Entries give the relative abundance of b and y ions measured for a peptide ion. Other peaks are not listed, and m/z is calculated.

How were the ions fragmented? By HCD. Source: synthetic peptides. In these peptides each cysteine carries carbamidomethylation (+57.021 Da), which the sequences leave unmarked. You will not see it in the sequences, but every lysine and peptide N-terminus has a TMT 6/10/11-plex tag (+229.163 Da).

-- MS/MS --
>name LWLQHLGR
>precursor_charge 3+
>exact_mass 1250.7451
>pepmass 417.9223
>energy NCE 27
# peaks
175.119 | 6 "y_1" / 232.140 | 29 "y_2" / 241.645 | 55 "y_4^2" / 305.675 | 3 "y_5^2" / 343.254 | 21 "b_1" / 345.224 | 67 "y_3"
454.271 | 18 "b_5^2" / 455.256 | 8 "y_7^2" / 482.283 | 100 "y_4" / 510.813 | 4 "b_6^2" / 529.334 | 72 "b_2" / 610.342 | 27 "y_5"
642.418 | 65 "b_3" / 723.426 | 2 "y_6" / 770.476 | 43 "b_4"

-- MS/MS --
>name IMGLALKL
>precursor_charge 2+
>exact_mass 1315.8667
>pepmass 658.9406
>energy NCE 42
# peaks
343.254 | 100 "b_1" / 474.295 | 40 "b_2" / 489.360 | 62 "y_2" / 531.316 | 54 "b_3" / 593.393 | 12 "b_7^2" / 644.400 | 64 "b_4"
673.481 | 38 "y_4" / 715.437 | 63 "b_5" / 786.565 | 8 "y_5" / 828.521 | 25 "b_6" / 843.586 | 28 "y_6" / 974.627 | 35 "y_7"

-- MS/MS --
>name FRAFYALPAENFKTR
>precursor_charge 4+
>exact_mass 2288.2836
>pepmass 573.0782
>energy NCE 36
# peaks
175.119 | 48 "y_1" / 267.173 | 7 "b_2^2" / 276.167 | 4 "y_2" / 302.692 | 4 "b_3^2" / 390.750 | 4 "y_4^2" / 397.894 | 10 "y_8^3"
447.772 | 28 "y_5^2" / 457.758 | 7 "b_5^2" / 493.276 | 26 "b_6^2" / 512.293 | 6 "y_6^2" / 547.811 | 10 "y_7^2" / 549.819 | 44 "b_7^2"
596.338 | 100 "y_8^2" / 598.345 | 7 "b_8^2" / 633.863 | 21 "b_9^2" / 652.880 | 18 "y_9^2" / 672.049 | 5 "b_13^3" / 688.398 | 14 "y_10^2"
698.385 | 24 "b_10^2" / 705.731 | 14 "b_14^3" / 755.406 | 10 "b_11^2" / 769.930 | 6 "y_11^2" / 985.546 | 5 "b_6" / 1094.616 | 4 "y_7"
1098.630 | 8 "b_7" / 1191.668 | 4 "y_8"

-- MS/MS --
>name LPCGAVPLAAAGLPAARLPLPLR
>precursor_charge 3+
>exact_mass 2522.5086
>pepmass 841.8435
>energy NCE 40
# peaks
175.119 | 56 "y_1" / 343.254 | 100 "b_1" / 385.256 | 12 "y_3" / 552.356 | 10 "y_10^2" / 595.393 | 20 "y_5" / 608.898 | 3 "y_11^2"
637.409 | 4 "y_12^2" / 657.359 | 20 "b_4" / 672.927 | 5 "y_13^2" / 708.477 | 15 "y_6" / 728.396 | 58 "b_5" / 743.964 | 8 "y_15^2"
827.465 | 74 "b_6" / 849.033 | 65 "y_17^2" / 898.567 | 12 "y_18^2" / 962.596 | 12 "y_20^2" / 1037.602 | 7 "b_8" / 1042.612 | 10 "y_21^2"
1091.138 | 98 "y_22^2" / 1103.705 | 14 "y_10" / 1108.639 | 3 "b_9" / 1175.206 | 3 "b_22^2" / 1273.810 | 5 "y_12" / 1307.734 | 7 "b_12"
1344.847 | 4 "y_13" / 1415.885 | 4 "y_14" / 1486.922 | 3 "y_15" / 1697.058 | 14 "y_17"

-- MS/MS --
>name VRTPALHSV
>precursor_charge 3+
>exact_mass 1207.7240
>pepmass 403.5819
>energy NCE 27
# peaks
118.086 | 7 "y_1" / 205.118 | 42 "y_2" / 243.174 | 5 "b_2^2" / 293.697 | 5 "b_3^2" / 312.179 | 2 "y_6^2" / 342.177 | 4 "y_3"
377.742 | 11 "b_5^2" / 434.284 | 100 "b_6^2" / 502.814 | 91 "b_7^2" / 526.298 | 2 "y_5" / 546.330 | 17 "b_8^2" / 623.351 | 3 "y_6"
754.477 | 2 "b_5" / 867.561 | 14 "b_6"

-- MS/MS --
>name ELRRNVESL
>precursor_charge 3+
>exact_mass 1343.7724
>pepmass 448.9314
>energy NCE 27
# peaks
219.134 | 25 "y_2" / 359.213 | 75 "b_1" / 493.791 | 100 "y_8^2"

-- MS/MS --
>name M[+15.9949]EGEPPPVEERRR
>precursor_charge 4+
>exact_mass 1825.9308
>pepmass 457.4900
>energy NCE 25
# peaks
175.119 | 6 "y_1" / 244.164 | 2 "y_3^2" / 308.686 | 3 "y_4^2" / 314.514 | 1 "y_7^3" / 346.865 | 14 "y_8^3" / 373.207 | 3 "y_5^2"
377.206 | 14 "b_1" / 379.216 | 51 "y_9^3" / 471.267 | 31 "y_7^2" / 487.321 | 1 "y_3" / 506.248 | 16 "b_2" / 519.794 | 54 "y_8^2"
563.270 | 24 "b_3" / 568.320 | 100 "y_9^2" / 632.841 | 2 "y_10^2" / 692.312 | 36 "b_4"

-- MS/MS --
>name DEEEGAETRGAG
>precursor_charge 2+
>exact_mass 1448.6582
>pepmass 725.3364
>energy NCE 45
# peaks
147.076 | 10 "y_2" / 345.197 | 100 "b_1" / 360.199 | 15 "y_4" / 461.247 | 92 "y_5" / 474.240 | 66 "b_2" / 603.282 | 63 "b_3"
718.348 | 44 "y_8" / 732.325 | 35 "b_4" / 789.346 | 79 "b_5" / 847.390 | 19 "y_9" / 860.383 | 72 "b_6" / 976.433 | 17 "y_10"
989.426 | 44 "b_7" / 1105.476 | 32 "y_11"